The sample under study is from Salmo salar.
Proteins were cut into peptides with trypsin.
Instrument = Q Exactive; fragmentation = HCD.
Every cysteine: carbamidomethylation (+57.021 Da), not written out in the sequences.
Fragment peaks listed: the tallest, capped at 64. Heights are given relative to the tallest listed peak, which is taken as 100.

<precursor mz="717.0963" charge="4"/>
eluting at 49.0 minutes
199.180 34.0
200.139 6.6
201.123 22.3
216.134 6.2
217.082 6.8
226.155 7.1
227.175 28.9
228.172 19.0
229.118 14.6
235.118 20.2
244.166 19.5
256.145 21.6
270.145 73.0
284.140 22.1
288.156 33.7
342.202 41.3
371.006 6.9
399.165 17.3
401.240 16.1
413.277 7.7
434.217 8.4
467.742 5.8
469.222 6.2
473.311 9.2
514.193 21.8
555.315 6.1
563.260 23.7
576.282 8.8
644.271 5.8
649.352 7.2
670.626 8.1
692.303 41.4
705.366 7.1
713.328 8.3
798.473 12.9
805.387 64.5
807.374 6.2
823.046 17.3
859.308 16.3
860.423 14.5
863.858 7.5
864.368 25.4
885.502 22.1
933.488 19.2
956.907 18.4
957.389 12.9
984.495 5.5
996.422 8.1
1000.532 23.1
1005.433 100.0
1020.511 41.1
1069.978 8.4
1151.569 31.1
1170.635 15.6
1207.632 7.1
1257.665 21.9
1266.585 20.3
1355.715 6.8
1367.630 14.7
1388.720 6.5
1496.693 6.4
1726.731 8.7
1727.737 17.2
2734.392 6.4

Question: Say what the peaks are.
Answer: 434.217 y3, 563.260 y4, 692.303 y5, 805.387 y6, 933.488 y7, 1020.511 y8, 1151.569 y9, 576.282 y9++, 1266.585 y10, 1367.630 y11, 1496.693 y12, 1726.731 y14, 863.858 y14++, 956.907 y15++, 1005.433 y16++, 670.626 y16+++, 713.328 y17+++, 288.156 b3, 401.240 b4, 996.422 y16-H2O++, 270.145 b3-H2O, 199.180 int(IL-CO), 201.123 int(SI), 216.134 int(SK), 217.082 int(TD), 226.155 int(KP), 227.175 int(IL), 228.172 int(VK), 229.118 int(LD), 256.145 int(PW-CO), 284.140 int(PW), 342.202 int(LLD), 399.165 int(PWD), 514.193 int(PWDD), 1727.737 y14 M+1

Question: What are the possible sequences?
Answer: SSILLDVKPWDDETDMSKLEECVR
P(correct): 0.99
Apparently also in the isolation window: LADDFSLMSGLDSPLDTKPK (3+), giving 244.166 y2, 473.311 y4, 798.473 y7, 885.502 y8, 1000.532 y9, 1170.635 y11, 1257.665 y12